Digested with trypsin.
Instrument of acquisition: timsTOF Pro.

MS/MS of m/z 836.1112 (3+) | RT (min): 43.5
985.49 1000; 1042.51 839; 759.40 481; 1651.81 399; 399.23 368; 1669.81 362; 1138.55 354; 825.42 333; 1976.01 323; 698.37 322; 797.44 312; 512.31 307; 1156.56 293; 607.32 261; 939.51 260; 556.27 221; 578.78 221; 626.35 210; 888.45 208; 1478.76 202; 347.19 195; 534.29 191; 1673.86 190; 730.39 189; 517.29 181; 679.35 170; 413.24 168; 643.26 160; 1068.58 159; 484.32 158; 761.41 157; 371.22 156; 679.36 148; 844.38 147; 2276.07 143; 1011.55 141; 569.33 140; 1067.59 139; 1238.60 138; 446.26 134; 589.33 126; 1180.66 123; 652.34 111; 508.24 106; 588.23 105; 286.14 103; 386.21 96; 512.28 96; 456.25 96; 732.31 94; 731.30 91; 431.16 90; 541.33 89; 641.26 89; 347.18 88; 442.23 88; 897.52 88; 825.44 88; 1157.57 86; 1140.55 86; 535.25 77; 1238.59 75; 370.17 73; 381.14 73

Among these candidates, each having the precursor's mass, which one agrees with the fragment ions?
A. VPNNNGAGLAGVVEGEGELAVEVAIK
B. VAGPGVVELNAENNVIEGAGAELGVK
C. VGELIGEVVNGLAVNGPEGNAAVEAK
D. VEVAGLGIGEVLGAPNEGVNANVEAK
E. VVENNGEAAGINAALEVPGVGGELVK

Choice C, VGELIGEVVNGLAVNGPEGNAAVEAK. Ion types: b and y; matched: 0 for A, 0 for B, 17 for C, 6 for D and 3 for E.

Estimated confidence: almost certain
Interpreted peaks: 286.14 (b3+), 347.19 (y3+), 399.23 (b4+), 413.24 (internal GELI), 442.23 (internal EVVN), 446.26 (y4+), 484.32 (a5+), 512.31 (b5+), 517.29 (y5+), 541.33 (a6+), 569.33 (b6+), 578.78 (y12++), 698.37 (b7+), 759.40 (y8+), 797.44 (b8+), 888.45 (y9+), 985.49 (y10+), 1042.51 (y11+), 1067.59 (b11+), 1138.55 (y12-H2O+), 1156.56 (y12+), 1180.66 (b12+), 1238.60 (y13-NH3+), 1478.76 (y16-H2O+)